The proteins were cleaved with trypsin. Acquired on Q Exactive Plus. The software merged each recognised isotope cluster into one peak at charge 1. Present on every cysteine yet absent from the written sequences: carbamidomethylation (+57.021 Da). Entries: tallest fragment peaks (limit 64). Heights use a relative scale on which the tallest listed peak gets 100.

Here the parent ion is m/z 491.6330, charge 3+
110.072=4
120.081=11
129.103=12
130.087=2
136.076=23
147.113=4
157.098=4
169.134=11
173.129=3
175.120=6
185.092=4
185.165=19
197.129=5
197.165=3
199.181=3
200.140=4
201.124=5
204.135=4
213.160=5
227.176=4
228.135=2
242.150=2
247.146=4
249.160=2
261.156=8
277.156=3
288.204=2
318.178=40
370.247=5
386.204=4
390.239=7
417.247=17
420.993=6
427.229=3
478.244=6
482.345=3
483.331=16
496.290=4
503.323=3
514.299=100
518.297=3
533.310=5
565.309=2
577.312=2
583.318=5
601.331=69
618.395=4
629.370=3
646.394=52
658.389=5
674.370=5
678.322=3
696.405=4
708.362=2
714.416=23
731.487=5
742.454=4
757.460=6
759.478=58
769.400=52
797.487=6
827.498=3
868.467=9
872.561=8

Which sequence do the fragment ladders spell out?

Precursor (3+) at m/z 491.6330: neutral mass 1471.877 Da.

y ladder (C-terminus first), start = water + proton (19.018):
y1 147.113: +128.095 = K
y2 204.135: +57.022 = G
y3 261.156: +57.021 = G
y4 318.178: +57.022 = G
y5 417.247: +99.069 = V
y6 514.299: +97.052 = P
y7 601.331: +87.032 = S
y8 714.416: +113.085 = L/I
y9 827.498: +113.082 = L/I
Going from the last y ion to the whole peptide (MH+): 645.39 = residues not identified by this step

b ions: N-terminus first, starting mass one proton (1.007):
b 370.247: +369.240 = residues not identified by this step
b 483.331: +113.084 = L/I
b 646.394: +163.063 = Y
b 759.478: +113.084 = L/I
b 872.561: +113.083 = L/I

Sequence with mass gaps: (369.240 Da)LYLLSPVGGGK. Leu and Ile weigh the same, so both are written L.

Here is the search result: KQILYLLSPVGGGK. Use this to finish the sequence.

369.240 = KQI (calculated 369.238)
The whole peptide comes to 1471.876 Da, against 1471.877 measured.

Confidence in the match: 99%
Ion assignments:
129.103 y1-H2O
130.087 y1-NH3
136.076 imm(Y)
147.113 y1
157.098 int. VG
169.134 int. PV-CO
173.129 int. LS-CO
185.092 int. SP
197.129 int. PV
199.181 int. IL-CO
201.124 int. LS
204.135 y2
227.176 int. IL
242.150 int. QI
249.160 int. LY-CO
261.156 y3
277.156 int. LY
318.178 y4
370.247 b3
390.239 int. ILY
417.247 y5
483.331 b4
503.323 int. ILYL
514.299 y6
518.297 int. QILY
583.318 y7-H2O
601.331 y7
618.395 a5
629.370 b5-NH3
646.394 b5
696.405 y8-H2O
714.416 y8
731.487 a6
742.454 b6-NH3
759.478 b6
827.498 y9
872.561 b7